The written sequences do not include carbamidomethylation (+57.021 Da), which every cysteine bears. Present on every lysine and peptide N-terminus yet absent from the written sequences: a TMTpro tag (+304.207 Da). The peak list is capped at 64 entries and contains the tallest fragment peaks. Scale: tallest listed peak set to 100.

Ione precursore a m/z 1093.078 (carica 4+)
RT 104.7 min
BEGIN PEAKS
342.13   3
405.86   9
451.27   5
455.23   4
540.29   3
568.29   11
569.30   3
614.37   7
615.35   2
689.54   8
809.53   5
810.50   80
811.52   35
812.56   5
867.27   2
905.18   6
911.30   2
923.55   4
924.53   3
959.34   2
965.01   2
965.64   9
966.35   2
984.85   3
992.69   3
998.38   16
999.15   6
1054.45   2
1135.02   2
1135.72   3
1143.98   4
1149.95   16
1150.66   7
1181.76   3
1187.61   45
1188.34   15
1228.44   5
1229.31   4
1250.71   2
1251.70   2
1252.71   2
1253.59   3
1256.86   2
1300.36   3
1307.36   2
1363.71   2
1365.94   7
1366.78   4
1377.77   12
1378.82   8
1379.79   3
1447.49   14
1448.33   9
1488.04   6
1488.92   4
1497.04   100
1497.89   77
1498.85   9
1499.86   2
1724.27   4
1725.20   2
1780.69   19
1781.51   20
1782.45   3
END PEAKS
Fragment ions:
ion	m/z
y1+ +K	451.27
y2+ +Y	614.37
y4+ +PV	810.50
y4++	405.86
y5+ +L	923.55
y9+	1377.77
y9++	689.54
b6+	1054.45
b8+ +PV	1250.71
b9+ +L	1363.71
b14++	1135.02
b16++ +GE	1228.44
b17++ +G	1256.86
b18++ +S	1300.36
b19++ +M	1365.94
b20++ +Y	1447.49
b21++ +V	1497.04
b26++	1780.69
y2+ 13C	615.35
y4+ 13C	811.52
y5+ 13C	924.53
y9+ 13C	1378.82
Plausible peptides:
#1 LVYVCDPVLGDKWDGEGSMYVPEDLLPVYK	high, 99%
Modified residues: only the fixed ones
Elemental formula: C183[13C]21H313N37[15N]6O57S2
Share of listed intensity explained: 50%
Cleavages seen: 14 of 29
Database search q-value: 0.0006
Stretches of unproven order: L1-D6, P7-V8, G10-D14, G15-E16, P22-L25, P27-V28

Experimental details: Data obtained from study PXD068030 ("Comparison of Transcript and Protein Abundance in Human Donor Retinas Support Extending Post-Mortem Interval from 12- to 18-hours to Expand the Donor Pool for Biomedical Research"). Sample source (organism): Homo sapiens. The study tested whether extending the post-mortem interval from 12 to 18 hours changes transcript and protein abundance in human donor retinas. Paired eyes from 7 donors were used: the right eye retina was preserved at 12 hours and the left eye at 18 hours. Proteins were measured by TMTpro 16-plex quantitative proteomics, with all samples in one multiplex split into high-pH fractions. Sample details: material: retina (macular punch inferior to fovea); mixed in multiplex: post-mortem interval 12 h and 18 h, 7 donors; fraction: high pH fraction 31% acetonitrile. Digestion enzyme: trypsin. Recorded with CID fragmentation (instrument: Orbitrap Eclipse). Fragments were measured at unit resolution, so match them within 0.5 m/z.